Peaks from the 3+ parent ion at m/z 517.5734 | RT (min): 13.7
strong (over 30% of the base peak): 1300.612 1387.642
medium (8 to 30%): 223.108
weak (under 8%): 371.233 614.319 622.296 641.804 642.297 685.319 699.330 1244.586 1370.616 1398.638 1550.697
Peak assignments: 1387.642 -> y12+ | 1300.612 -> y11+ | 223.108 -> a2+ | 1370.616 -> y12-NH3+ | 642.297 -> y11-NH3++ | 622.296 -> y10++ | 371.233 -> y3+ | 1550.697 -> prec+ | 685.319 -> y12-H2O++ | 641.804 -> y11-H2O++ | 614.319 -> y5+
Likeliest peptide: YSGTNEERNEVPR (confidence 0.90)
PTMs: none
Monoisotopic mass: 1549.7121 Da
Error: -8.8 ppm
Matched intensity: 94%
Backbone bonds with an ion: 5 of 12
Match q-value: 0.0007
Source protein: Laccase BP76 (A0A0S3AND7)
Location: 370-382

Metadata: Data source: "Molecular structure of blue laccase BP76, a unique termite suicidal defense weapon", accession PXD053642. Organism of origin: Neocapritermes taracua. Digest: trypsin. Instrument for these spectra: timsTOF SCP.